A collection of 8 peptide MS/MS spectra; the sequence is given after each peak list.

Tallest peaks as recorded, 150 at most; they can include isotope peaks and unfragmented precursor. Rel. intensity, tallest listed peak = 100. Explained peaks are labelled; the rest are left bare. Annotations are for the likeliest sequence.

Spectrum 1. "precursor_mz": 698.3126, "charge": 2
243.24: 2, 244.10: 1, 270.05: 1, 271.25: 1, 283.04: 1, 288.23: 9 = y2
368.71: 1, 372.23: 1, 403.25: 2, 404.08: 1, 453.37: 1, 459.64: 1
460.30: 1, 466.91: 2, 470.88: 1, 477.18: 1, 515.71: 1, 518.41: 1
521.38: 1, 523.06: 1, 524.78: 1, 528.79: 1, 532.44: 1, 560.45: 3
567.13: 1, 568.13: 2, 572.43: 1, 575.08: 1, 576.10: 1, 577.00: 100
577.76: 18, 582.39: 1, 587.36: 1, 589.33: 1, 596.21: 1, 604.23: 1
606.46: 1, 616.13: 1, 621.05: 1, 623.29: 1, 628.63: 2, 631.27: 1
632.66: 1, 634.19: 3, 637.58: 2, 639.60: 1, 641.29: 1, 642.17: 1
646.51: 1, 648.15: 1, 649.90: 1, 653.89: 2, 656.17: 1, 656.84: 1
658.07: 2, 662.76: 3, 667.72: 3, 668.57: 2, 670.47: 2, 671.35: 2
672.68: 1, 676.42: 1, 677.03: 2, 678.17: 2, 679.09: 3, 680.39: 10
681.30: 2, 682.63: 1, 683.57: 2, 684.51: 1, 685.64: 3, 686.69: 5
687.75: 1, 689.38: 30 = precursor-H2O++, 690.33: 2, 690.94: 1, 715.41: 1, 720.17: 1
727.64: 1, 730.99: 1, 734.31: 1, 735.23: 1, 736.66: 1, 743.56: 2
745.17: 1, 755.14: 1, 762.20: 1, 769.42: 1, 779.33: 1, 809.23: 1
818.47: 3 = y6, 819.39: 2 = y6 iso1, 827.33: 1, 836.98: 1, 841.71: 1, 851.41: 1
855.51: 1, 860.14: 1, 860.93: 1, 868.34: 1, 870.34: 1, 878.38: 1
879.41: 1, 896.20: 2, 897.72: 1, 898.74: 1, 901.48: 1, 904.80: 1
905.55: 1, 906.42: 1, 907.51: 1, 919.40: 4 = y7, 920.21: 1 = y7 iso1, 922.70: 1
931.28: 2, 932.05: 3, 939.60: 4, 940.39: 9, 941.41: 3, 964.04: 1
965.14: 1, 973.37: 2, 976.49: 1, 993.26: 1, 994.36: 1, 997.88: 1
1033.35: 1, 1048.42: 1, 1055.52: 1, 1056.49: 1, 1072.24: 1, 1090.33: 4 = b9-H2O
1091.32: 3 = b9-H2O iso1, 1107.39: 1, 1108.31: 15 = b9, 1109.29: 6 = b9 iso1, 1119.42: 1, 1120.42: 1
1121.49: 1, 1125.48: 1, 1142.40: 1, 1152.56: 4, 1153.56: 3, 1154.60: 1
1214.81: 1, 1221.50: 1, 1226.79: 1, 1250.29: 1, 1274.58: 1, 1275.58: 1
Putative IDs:
#1 EFAETHYDDLR - almost certain, 99%
Molecular formula: C61H86N16O22

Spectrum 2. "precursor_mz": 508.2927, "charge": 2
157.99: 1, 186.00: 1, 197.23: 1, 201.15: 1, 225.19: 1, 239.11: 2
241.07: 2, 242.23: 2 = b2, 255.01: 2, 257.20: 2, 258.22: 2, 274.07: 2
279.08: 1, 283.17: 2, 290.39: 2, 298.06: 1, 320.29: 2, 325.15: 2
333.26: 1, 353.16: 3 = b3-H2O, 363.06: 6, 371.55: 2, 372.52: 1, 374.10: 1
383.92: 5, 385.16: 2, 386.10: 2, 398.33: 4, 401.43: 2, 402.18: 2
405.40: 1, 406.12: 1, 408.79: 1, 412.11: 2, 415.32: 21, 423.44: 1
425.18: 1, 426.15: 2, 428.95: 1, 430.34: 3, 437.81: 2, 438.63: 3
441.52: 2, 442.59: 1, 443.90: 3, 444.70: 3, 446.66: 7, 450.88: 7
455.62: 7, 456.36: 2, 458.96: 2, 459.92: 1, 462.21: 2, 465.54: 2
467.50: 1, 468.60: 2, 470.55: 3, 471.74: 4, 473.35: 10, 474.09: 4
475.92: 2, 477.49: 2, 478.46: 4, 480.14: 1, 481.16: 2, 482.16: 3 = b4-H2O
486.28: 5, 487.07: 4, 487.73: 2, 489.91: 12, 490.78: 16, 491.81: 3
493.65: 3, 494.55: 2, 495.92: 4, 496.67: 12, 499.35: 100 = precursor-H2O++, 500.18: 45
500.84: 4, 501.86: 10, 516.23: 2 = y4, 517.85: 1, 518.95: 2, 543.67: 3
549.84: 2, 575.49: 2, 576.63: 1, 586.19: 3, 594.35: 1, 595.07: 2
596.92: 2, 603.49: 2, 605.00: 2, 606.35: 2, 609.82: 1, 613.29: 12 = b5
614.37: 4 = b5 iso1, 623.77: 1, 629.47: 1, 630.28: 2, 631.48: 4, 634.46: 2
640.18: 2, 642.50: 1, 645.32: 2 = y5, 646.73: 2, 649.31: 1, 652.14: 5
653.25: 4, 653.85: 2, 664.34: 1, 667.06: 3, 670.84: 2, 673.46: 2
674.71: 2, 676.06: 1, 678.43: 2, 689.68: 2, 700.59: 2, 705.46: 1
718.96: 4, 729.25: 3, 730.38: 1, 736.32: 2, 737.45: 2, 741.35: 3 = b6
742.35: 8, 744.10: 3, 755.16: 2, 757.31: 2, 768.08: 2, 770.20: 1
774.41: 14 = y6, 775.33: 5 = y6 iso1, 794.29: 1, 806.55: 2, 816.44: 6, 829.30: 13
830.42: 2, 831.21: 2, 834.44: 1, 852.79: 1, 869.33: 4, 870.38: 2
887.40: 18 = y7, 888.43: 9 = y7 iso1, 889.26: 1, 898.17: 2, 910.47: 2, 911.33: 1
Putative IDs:
#1 QIEEIKQK - almost certain, 99%
Molecular formula: C44H78N12O15

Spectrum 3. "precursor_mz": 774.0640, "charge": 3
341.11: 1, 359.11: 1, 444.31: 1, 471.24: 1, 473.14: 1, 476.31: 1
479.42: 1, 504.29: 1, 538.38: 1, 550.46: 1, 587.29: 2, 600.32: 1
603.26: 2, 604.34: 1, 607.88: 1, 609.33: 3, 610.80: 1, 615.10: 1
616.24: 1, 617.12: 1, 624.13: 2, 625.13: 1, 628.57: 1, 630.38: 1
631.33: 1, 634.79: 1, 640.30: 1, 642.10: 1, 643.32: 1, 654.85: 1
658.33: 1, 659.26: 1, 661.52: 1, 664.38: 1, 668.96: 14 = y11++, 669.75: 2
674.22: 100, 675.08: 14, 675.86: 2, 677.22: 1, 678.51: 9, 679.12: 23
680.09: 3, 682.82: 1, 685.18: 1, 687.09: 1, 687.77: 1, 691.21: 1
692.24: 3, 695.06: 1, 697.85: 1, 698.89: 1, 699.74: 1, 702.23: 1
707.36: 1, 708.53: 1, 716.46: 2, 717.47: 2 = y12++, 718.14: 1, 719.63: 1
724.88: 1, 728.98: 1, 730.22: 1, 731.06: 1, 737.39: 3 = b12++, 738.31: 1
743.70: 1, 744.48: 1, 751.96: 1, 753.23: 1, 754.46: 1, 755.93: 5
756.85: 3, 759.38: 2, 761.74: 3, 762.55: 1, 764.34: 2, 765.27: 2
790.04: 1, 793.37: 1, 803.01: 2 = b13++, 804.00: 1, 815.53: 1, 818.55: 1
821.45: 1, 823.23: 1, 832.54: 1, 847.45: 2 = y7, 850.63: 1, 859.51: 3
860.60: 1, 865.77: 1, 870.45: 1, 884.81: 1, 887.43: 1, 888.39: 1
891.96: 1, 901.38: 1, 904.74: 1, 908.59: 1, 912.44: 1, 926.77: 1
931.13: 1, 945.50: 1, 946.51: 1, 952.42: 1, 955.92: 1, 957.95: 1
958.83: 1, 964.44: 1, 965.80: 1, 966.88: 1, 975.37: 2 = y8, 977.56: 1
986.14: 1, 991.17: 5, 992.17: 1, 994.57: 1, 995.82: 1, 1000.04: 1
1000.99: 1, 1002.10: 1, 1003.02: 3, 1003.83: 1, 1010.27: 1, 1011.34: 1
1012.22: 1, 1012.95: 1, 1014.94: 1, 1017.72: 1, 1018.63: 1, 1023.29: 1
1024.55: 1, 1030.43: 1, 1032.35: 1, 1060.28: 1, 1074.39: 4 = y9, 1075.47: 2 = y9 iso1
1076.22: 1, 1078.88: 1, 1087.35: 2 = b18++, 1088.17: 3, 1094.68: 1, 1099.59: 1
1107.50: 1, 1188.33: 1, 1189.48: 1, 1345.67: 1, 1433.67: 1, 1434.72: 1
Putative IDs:
#1 TRPYLQQPDFVQMLNDVQK - highly likely, 90%
Molecular formula: C103H162N28O31S

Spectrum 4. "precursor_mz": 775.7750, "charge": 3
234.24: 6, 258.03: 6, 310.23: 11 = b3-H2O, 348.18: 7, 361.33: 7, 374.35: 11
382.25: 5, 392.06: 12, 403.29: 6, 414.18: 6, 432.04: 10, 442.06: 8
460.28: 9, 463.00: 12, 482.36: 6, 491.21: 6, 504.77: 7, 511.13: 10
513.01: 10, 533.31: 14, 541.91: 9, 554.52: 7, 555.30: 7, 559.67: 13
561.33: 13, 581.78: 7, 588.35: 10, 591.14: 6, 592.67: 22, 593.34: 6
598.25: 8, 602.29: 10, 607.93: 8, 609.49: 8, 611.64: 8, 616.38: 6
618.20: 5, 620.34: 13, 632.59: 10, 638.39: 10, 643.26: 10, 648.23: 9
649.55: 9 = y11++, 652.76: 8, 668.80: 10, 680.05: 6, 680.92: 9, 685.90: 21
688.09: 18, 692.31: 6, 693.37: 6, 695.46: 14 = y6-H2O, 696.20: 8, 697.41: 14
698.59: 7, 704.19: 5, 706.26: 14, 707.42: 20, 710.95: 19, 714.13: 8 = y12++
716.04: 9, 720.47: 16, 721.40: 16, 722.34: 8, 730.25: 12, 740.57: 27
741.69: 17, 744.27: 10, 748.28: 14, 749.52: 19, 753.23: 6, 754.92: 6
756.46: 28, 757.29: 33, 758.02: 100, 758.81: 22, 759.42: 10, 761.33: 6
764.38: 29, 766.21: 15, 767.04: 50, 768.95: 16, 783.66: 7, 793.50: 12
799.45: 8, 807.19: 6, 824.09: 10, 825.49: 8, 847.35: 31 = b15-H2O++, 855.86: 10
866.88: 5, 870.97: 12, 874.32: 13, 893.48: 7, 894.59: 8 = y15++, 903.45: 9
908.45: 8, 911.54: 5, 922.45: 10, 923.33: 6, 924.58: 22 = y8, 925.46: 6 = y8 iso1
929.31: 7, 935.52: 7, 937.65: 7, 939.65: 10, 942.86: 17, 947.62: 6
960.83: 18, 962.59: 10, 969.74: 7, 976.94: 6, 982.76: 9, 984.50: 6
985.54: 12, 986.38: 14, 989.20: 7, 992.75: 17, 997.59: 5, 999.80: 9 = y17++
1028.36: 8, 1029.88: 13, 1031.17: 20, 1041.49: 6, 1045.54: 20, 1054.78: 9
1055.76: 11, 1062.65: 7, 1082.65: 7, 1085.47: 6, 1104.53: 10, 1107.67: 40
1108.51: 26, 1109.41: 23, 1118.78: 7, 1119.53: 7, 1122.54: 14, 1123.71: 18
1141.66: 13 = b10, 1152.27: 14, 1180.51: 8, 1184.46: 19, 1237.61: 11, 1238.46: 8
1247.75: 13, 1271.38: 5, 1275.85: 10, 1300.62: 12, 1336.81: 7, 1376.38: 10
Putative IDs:
#1 ITILPTFLELPYPNVQLPEK - highly likely, 90%
Molecular formula: C112H177N23O30

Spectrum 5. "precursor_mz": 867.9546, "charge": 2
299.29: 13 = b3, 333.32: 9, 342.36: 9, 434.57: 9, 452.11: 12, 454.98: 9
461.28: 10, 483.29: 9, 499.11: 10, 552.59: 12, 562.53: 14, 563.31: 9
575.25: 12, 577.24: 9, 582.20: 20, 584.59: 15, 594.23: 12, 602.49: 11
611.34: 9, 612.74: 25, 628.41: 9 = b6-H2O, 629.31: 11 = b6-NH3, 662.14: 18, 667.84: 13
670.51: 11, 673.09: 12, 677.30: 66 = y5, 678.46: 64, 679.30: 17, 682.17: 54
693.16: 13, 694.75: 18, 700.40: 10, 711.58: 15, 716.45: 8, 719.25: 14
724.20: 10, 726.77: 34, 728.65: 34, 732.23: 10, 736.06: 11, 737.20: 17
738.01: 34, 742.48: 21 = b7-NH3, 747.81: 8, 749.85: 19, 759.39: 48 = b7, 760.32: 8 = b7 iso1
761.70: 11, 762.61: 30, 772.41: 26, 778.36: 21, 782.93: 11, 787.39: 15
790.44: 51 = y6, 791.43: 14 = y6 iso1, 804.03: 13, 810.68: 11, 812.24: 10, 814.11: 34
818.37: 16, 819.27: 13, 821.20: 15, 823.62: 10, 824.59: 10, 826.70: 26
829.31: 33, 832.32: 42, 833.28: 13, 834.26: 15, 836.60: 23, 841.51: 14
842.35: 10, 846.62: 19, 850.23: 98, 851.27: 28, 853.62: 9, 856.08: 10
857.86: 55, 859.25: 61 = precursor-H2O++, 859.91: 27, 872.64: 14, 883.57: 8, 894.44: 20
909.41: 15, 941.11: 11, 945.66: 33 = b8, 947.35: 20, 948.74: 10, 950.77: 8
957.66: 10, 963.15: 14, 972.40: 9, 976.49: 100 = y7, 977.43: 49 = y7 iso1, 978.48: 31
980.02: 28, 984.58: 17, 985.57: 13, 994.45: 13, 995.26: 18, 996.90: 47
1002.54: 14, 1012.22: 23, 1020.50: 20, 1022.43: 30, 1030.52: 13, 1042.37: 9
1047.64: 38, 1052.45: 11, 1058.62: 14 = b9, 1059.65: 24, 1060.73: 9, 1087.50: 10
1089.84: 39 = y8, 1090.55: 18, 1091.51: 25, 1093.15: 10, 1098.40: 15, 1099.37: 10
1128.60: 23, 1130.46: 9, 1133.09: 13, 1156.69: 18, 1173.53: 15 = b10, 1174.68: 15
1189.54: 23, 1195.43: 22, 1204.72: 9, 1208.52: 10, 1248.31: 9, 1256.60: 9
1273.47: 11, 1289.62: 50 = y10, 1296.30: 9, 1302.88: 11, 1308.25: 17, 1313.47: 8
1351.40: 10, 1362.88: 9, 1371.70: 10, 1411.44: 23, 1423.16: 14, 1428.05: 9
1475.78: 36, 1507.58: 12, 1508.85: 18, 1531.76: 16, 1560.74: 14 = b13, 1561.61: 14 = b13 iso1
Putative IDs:
#1 LGQFSLLWIDQMQR - almost certain, 99%
Molecular formula: C79H123N21O21S

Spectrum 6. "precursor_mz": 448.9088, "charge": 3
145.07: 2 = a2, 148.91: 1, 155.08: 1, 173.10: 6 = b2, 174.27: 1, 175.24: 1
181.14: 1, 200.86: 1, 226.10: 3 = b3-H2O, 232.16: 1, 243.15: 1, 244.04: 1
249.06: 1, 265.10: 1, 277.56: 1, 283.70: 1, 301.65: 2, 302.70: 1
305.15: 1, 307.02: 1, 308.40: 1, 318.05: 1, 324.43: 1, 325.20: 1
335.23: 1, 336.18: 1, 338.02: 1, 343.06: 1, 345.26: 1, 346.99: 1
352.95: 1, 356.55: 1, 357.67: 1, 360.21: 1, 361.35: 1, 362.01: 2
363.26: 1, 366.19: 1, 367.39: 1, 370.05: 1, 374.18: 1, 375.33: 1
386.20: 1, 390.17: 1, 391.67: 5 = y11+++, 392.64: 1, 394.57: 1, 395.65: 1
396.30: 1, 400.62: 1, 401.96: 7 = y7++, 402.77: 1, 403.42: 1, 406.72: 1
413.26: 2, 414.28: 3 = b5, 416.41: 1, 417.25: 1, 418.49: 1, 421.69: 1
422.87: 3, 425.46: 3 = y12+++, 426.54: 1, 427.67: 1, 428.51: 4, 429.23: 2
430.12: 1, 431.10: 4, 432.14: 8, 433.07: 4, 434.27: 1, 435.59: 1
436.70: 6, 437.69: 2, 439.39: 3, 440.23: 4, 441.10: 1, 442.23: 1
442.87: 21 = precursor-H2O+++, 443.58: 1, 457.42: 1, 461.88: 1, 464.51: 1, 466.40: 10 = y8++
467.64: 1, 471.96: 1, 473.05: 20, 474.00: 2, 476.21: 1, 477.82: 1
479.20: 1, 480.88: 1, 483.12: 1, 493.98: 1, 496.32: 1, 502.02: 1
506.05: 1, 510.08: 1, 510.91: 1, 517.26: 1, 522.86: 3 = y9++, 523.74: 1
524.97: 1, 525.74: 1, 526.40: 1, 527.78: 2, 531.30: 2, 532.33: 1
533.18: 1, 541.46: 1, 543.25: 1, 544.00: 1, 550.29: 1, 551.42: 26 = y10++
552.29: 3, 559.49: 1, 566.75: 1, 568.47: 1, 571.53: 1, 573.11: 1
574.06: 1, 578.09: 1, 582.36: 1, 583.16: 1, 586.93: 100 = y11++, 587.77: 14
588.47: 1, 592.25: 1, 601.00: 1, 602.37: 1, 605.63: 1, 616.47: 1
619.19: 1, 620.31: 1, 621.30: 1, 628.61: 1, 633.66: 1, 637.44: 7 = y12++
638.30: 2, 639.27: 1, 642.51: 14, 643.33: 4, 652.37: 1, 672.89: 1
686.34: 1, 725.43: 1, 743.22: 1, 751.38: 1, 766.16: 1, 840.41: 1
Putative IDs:
#1 ATAGLEAEDIAKR - almost certain, 99%
Molecular formula: C56H97N17O21

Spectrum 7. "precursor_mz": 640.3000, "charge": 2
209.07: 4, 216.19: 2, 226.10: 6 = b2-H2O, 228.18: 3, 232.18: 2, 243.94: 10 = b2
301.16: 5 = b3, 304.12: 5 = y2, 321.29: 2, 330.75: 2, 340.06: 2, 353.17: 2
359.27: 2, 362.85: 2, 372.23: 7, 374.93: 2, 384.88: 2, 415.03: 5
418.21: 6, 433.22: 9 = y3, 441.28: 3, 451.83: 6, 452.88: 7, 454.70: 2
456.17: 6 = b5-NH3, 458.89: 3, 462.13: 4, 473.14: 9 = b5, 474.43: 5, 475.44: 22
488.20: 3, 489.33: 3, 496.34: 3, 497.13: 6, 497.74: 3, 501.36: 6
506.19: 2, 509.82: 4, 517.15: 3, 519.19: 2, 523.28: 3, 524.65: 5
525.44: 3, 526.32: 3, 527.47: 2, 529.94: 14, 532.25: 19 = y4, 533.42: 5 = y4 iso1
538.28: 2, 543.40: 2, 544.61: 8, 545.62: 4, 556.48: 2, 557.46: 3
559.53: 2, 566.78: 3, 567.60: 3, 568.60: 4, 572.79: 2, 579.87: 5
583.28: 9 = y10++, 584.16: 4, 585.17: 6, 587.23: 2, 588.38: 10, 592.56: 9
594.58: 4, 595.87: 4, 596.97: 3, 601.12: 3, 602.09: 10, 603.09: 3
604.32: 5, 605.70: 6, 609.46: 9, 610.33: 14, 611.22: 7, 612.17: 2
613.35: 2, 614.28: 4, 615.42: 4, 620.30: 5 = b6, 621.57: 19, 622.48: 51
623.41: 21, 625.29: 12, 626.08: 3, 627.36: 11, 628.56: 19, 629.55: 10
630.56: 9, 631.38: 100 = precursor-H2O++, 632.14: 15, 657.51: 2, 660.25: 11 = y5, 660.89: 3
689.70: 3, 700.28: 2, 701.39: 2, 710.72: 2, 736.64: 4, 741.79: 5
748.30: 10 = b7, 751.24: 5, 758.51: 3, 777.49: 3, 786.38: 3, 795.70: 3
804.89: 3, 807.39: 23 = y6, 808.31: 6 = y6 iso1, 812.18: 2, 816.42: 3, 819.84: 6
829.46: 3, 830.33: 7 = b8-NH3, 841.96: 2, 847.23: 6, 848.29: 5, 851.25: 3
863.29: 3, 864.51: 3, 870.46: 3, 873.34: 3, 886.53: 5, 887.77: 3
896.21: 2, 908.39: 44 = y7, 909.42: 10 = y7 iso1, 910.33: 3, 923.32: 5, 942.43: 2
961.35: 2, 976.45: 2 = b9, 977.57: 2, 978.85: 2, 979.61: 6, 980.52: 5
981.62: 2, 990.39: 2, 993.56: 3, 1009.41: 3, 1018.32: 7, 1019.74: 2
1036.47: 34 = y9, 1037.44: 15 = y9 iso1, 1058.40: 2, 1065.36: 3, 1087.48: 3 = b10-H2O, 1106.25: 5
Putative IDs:
#1 NEGATFQVEER - almost certain, 99%
Molecular formula: C53H82N16O21

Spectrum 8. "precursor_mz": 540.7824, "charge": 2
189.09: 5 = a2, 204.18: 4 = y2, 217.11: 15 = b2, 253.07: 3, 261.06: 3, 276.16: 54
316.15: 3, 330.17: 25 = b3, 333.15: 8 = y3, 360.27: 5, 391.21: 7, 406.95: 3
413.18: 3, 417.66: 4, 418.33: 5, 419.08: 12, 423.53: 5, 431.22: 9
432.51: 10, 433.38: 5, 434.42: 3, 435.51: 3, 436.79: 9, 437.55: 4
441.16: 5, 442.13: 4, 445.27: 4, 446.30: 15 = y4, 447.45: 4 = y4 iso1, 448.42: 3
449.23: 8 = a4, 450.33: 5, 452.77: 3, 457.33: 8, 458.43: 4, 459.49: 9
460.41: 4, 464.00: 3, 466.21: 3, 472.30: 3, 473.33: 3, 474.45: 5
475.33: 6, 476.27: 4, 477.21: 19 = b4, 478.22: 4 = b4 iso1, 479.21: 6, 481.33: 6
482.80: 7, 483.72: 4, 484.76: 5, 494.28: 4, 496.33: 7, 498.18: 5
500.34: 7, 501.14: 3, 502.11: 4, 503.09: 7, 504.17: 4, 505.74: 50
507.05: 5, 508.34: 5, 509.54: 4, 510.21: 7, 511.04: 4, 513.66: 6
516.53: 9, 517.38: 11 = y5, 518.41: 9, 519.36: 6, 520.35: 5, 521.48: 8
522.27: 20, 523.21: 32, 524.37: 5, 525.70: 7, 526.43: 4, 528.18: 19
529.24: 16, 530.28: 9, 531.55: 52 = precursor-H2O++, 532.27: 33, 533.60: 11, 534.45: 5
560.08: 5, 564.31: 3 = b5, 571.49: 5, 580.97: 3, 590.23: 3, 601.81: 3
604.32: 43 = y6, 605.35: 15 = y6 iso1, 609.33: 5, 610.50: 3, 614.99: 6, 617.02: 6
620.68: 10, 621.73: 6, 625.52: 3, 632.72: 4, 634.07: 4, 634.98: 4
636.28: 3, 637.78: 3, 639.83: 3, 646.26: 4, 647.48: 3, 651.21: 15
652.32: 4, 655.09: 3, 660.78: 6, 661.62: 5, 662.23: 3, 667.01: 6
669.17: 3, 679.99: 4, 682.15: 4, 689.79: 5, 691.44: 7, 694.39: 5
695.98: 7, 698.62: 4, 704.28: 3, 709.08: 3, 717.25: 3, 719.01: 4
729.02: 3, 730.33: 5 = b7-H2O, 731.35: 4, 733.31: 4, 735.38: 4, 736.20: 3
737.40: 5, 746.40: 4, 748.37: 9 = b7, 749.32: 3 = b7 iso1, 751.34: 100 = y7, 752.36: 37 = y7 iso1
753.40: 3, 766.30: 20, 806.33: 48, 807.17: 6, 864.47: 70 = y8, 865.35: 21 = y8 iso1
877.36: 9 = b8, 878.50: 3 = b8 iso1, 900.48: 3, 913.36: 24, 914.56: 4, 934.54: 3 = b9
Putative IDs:
#1 TDIFSALEGK - almost certain, 99%
Molecular formula: C48H77N11O17

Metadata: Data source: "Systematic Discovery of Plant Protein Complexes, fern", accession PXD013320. The biological material was derived from Ceratopteris richardii. Native protein complexes of fern (Ceratopteris richardii) frond extract were separated by size exclusion chromatography to profile co-fractionating proteins. Runs are consecutive fractions of a single separation, with no treatment comparison. Proteins were subjected to digestion with trypsin. The instrument used was Orbitrap Fusion. MS2 resolution: low (0.5 m/z tolerance).